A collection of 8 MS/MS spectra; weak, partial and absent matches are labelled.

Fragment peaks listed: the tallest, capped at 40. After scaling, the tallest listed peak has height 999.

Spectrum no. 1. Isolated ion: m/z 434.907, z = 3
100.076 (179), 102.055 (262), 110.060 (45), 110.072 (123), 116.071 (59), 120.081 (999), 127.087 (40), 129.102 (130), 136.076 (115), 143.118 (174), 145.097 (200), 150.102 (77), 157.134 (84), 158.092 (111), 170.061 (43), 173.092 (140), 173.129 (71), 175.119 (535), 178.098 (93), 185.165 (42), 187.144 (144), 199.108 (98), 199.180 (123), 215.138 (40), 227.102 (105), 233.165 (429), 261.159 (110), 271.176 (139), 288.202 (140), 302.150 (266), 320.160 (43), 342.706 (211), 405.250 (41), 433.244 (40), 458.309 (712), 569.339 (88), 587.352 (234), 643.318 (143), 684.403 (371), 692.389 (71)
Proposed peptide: ATFIADPEGIIR
Confidence: 99%
Modified residues: none; Formula: C59H95N15O18; Cleavages seen: 8 of 11; Species: Myxococcus xanthus
Assignments: {"Imm-F": 120.081, "y4": 458.309, "y1": 175.119, "int(FI-CO)": 233.165, "y6": 684.403, "b3-H2O": 302.150, "Imm-E": 102.055, "y5": 587.352, "y6 2+": 342.706, "a2": 145.097, "b2": 173.092, "y2": 288.202, "y2-NH3": 271.176, "y1-NH3": 158.092, "int(FI)": 261.159, "int(PE)": 227.102, "int(PE-CO)": 199.108, "y5-H2O": 569.339, "b3": 320.160, "a4": 405.250, "b4": 433.244}

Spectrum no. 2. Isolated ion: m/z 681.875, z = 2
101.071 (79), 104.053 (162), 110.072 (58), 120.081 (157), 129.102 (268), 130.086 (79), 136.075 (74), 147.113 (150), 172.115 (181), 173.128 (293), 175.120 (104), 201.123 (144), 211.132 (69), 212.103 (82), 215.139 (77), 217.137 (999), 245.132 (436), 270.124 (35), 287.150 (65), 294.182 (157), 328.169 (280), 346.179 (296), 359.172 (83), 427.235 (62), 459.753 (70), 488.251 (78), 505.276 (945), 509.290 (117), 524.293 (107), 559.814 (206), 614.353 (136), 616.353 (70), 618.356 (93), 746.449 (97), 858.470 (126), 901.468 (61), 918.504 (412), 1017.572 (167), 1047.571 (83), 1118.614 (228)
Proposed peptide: MLTVGDKIPNFK
Confidence: 99%
Modified residues: none; Formula: C62H103N15O17S; Cleavages seen: 9 of 11; Species: Myxococcus xanthus
Assignments: {"a2": 217.137, "y4": 505.276, "b2": 245.132, "y8": 918.504, "b3": 346.179, "int(TV-CO)": 173.128, "b3-H2O": 328.169, "y1-H2O": 129.102, "y10": 1118.614, "y10 2+": 559.814, "y9": 1017.572, "Imm-M": 104.053, "Imm-F": 120.081, "y2": 294.182, "y1": 147.113, "int(TV)": 201.123, "b8": 858.470, "y9 2+": 509.290, "y6": 746.449, "y5": 618.356, "int(PNF)": 359.172, "int(PN)": 212.103, "y1-NH3": 130.086, "y4-NH3": 488.251, "int(LT)": 215.139, "y8 2+": 459.753, "y11 2+": 616.353, "b4-H2O": 427.235}

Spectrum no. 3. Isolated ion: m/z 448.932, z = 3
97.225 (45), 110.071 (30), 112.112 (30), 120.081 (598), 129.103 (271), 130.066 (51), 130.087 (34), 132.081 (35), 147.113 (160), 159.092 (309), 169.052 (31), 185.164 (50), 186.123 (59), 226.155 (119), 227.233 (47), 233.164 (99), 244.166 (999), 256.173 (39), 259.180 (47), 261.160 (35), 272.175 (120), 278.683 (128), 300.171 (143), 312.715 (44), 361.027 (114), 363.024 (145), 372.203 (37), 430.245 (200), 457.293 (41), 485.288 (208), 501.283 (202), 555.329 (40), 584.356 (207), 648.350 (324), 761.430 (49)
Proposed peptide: GKWLVLFAWPK
Confidence: 99%
Modified residues: none; Formula: C70H101N15O12; Cleavages seen: 9 of 10; Species: Myxococcus xanthus
Assignments: {"y2": 244.166, "Imm-F": 120.081, "y5": 648.350, "Imm-W": 159.092, "y1-H2O": 129.103, "b4": 485.288, "b5": 584.356, "y4": 501.283, "y3": 430.245, "y1": 147.113, "int(WL)": 300.171, "int(WL-CO)": 272.175, "y2-H2O": 226.155, "int(LF-CO)": 233.164, "b2": 186.123, "y6": 761.430, "a4": 457.293, "b3": 372.203, "int(LF)": 261.160, "y1-NH3": 130.087}

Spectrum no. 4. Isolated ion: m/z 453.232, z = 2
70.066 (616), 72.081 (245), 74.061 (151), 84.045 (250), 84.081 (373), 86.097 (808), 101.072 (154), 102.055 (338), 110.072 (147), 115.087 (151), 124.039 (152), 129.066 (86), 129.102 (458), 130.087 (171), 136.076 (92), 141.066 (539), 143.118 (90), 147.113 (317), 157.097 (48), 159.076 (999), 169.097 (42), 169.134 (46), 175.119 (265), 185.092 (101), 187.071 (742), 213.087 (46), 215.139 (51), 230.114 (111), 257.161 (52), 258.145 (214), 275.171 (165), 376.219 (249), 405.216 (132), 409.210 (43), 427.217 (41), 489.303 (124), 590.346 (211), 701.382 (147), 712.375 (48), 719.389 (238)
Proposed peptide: GEETLTQK
Confidence: 99%
Modified residues: none; Formula: C37H64N10O16; Cleavages seen: 6 of 7; Species: Myxococcus xanthus
Assignments: {"a2": 159.076, "Imm-L/I": 86.097, "b2": 187.071, "y1-H2O": 129.102, "Imm-K-NH3": 84.081, "Imm-E": 102.055, "y1": 147.113, "Imm-E-H2O": 84.045, "y3": 376.219, "y6": 719.389, "y2-NH3": 258.145, "y5": 590.346, "y1-NH3": 130.087, "y2": 275.171, "Imm-Q": 101.072, "Imm-T": 74.061, "y6-H2O": 701.382, "y4": 489.303, "int(TQ)": 230.114, "y2-H2O": 257.161, "int(TL)": 215.139}

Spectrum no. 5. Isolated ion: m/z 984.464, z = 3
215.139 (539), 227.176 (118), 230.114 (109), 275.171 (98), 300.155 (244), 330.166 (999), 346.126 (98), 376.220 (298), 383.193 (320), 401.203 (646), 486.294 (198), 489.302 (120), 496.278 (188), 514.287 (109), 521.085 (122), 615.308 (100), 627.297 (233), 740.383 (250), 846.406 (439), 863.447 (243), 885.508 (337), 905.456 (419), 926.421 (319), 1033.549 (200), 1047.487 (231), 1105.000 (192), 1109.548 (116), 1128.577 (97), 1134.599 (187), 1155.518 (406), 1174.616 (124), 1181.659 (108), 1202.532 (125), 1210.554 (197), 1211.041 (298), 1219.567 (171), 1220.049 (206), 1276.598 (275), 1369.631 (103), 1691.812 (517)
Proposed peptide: TLDALQTDELC(+57.02)PC(+57.02)NWTKGEETLTQK
Confidence: 99%
Modified residues: carbamidomethylation on C11 and carbamidomethylation on C13; Formula: C124H199N33O46S2; Cleavages seen: 15 of 24; Species: Myxococcus xanthus
Assignments: {"b3": 330.166, "b4": 401.203, "b2": 215.139, "y14": 1691.812, "y14 2+": 846.406, "y8": 905.456, "y19 2+": 1155.518, "b4-H2O": 383.193, "y15 2+": 926.421, "y20-NH3 2+": 1211.041, "y3": 376.220, "int(LDA)": 300.155, "y17 2+": 1047.487, "y9": 1033.549, "a5": 486.294, "y20-H2O 2+": 1210.554, "y18 2+": 1105.000, "b5-H2O": 496.278, "y10": 1134.599, "y4": 489.302, "b5": 514.287, "int(QT)": 230.114, "int(TDE)": 346.126, "y2": 275.171}

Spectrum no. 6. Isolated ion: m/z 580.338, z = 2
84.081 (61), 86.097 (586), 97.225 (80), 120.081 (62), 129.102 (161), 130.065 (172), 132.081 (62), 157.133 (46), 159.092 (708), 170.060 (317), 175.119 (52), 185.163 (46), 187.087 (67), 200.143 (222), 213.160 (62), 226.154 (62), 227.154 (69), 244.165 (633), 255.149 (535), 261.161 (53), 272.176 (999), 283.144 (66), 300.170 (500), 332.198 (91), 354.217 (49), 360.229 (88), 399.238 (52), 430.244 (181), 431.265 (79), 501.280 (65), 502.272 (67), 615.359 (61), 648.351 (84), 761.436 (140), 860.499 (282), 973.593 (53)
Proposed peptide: WLVLFAWPK
Confidence: 99%
Modified residues: none; Formula: C62H86N12O10; Cleavages seen: 7 of 8; Species: Myxococcus xanthus
Assignments: {"a2": 272.176, "Imm-W": 159.092, "y2": 244.165, "Imm-L/I": 86.097, "b2": 300.170, "y7": 860.499, "y3": 430.244, "y1-H2O": 129.102, "y6": 761.436, "int(LFA)": 332.198, "int(VLF)": 360.229, "y5": 648.351, "int(VLFA)": 431.265, "y4": 501.280, "int(LV)": 213.160, "Imm-F": 120.081, "y2-H2O": 226.154, "Imm-K-NH3": 84.081, "y8": 973.593, "int(LF)": 261.161, "b3": 399.238, "int(LV-CO)": 185.163}

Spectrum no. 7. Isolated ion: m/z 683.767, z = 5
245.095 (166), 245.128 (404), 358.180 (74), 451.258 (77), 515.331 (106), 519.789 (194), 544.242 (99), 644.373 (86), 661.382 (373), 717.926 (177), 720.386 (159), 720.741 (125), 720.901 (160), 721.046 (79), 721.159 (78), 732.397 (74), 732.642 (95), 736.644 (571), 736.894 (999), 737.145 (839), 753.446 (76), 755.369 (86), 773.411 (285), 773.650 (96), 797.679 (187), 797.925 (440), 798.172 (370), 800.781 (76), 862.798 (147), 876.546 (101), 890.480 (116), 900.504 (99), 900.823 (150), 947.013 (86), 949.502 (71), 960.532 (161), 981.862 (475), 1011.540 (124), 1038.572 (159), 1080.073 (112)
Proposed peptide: NLPFPM(+15.99)LADIKHELC(+57.02)NALGILHKEEGVALR
Confidence: 50%
Alternative assignments: NLPFPM(+15.99)LADLKHELC(+57.02)NALGILHKEEGVALR (50%)
Leucine and isoleucine cannot be told apart here.
Assignments (top candidate): {"y26 3+": 981.862, "y12 2+": 661.382, "y7": 773.411, "y9 2+": 519.789, "y13 2+": 717.926, "y19 3+": 720.386, "y9": 1038.572, "y23 3+": 862.798, "y18 2+": 1011.540, "y16 2+": 890.480, "y19 2+": 1080.073, "y5": 515.331, "y24 3+": 900.504, "int(PM(+15.99)LAD)": 544.242, "y6": 644.373, "y17 2+": 947.013, "y8 2+": 451.258, "y14 2+": 753.446, "y21 3+": 800.781, "int(PM(+15.99)L)": 358.180, "y25 3+": 949.502}

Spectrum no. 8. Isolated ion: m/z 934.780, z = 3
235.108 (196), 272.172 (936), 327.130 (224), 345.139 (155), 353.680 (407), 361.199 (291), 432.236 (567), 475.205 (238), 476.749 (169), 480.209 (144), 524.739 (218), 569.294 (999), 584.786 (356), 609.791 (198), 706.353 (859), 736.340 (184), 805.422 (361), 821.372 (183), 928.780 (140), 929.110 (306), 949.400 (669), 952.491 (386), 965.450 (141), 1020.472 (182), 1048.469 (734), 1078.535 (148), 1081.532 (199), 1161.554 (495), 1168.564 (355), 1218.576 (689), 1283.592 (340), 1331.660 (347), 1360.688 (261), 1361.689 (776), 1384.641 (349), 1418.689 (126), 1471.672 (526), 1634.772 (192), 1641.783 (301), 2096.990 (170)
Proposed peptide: DFTDRDAQVLGLSTDSEFVHHAWR
Confidence: 99%
Modified residues: none; Formula: C123H180N36O40; Cleavages seen: 15 of 23; Species: Myxococcus xanthus
Assignments: {"y4": 569.294, "y5": 706.353, "b9": 1048.469, "b11": 1218.576, "b8": 949.400, "y3": 432.236, "y12": 1471.672, "b10": 1161.554, "y5 2+": 353.680, "y7": 952.491, "y6": 805.422, "y9 2+": 584.786, "y9": 1168.564, "y11": 1384.641, "b12": 1331.660, "y10": 1283.592, "parent-NH3 3+": 929.110, "y14": 1641.783, "y2": 361.199, "b8 2+": 475.205, "b9 2+": 524.739, "y8": 1081.532, "b11 2+": 609.791, "a2": 235.108, "b15": 1634.772, "y12 2+": 736.340, "a9": 1020.472, "b19": 2096.990, "y7 2+": 476.749, "parent-H2O 3+": 928.780, "b13": 1418.689}

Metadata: This one is from Myxococcus xanthus DK 1622. Protease used: trypsin. The instrument in this experiment was Q Exactive.